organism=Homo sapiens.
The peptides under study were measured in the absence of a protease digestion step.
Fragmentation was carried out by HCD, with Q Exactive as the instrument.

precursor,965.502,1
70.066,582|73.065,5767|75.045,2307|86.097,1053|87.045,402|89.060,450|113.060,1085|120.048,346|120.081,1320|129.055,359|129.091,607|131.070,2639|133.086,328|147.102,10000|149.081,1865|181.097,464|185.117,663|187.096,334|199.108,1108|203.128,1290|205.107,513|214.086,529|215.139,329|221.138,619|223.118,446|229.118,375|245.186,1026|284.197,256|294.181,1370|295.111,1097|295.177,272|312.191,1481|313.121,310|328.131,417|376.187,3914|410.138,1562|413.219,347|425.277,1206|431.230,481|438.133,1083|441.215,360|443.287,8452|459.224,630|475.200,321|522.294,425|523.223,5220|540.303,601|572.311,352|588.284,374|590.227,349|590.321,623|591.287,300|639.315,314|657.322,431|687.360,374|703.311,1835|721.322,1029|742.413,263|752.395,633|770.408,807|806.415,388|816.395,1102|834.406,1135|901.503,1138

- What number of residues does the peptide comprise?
  Its length is 8 residues.

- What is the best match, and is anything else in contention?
  * IDFM[Oxidation]PTIL (prob. 99%)

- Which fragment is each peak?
  443.287 = y4 | 523.223 = b4 | 376.187 = b3 | 703.311 = b6-H2O | 410.138 = int DFM[Oxidation] | 312.191 = int PTI | 294.181 = int PTI-H2O | 120.081 = imm(F) | 425.277 = y4-H2O | 901.503 = precursor-CH4SO | 834.406 = b7 | 816.395 = b7-H2O | 86.097 = imm(L/I) | 721.322 = b6 | 245.186 = y2 | 770.408 = b7-CH4SO | 459.224 = b4-CH4SO | 590.321 = y5 | 70.066 = imm(P) | 657.322 = b6-CH4SO | 806.415 = a7 | 229.118 = b2 | 572.311 = y5-H2O

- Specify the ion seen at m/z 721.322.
  The m/z 721.322 peak is b6, meaning the first 6 residues (IDFMPT), charge 1+.

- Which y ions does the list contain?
  y2, y4 and y5.

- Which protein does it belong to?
  DNA replication licensing factor MCM5 (MCM5, P33992), residues 504 to 511.

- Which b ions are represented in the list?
  b2, b3, b4, b6 and b7.